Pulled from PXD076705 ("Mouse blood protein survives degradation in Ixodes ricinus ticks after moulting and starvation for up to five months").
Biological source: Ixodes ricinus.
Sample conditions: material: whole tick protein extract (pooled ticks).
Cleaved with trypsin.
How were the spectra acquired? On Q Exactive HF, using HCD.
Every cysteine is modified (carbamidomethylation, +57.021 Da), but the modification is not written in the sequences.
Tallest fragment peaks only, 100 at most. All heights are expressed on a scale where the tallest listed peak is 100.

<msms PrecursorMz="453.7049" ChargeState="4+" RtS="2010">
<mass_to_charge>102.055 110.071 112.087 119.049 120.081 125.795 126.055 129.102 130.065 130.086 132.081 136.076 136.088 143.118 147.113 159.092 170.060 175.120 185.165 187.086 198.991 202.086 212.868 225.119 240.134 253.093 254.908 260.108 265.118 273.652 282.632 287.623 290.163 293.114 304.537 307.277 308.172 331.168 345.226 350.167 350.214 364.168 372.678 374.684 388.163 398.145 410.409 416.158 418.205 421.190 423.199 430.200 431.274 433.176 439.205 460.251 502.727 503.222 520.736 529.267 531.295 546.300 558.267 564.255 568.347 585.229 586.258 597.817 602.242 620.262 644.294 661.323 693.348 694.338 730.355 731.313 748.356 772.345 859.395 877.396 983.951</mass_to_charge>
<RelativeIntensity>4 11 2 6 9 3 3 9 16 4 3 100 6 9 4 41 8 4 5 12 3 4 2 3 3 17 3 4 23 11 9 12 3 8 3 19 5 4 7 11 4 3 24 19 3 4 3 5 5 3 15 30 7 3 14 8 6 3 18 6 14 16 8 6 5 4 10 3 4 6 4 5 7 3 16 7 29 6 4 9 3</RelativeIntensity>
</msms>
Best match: GLHDYWYESDDRQK
Est. probability: 0.99
Modified residues: none
Molecular formula: C80H110N22O27
Precursor mass error: -0.3 ppm
Bonds covered: 10 of 13
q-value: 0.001
Precursor neutral mass: 1810.790 Da
Residues whose order the peaks leave open: G1-H3, R12-Q13
Peaks accounted for: {"102.06": "imm. E", "110.07": "imm. H", "112.09": "imm. R-NH3", "129.10": "y1-H2O", "130.09": "y1-NH3", "136.08": "imm. Y", "143.12": "a2", "147.11": "y1", "159.09": "imm. W", "253.09": "internal-HD", "265.12": "internal-YE-CO", "273.65": "y4 2+", "290.16": "b3-H2O", "293.11": "internal-YE", "308.17": "b3", "331.17": "y5 2+", "374.68": "y6 2+", "416.16": "internal-HDY", "423.20": "b4", "430.20": "y7-H2O 2+", "431.27": "y3", "439.21": "y7 2+", "520.74": "y8 2+", "529.27": "y4-NH3", "546.30": "y4", "558.27": "a5", "586.26": "b5", "644.29": "y5-NH3", "661.32": "y5", "730.36": "y6-H2O", "748.36": "y6", "772.35": "b6", "859.40": "y7-H2O", "877.40": "y7"}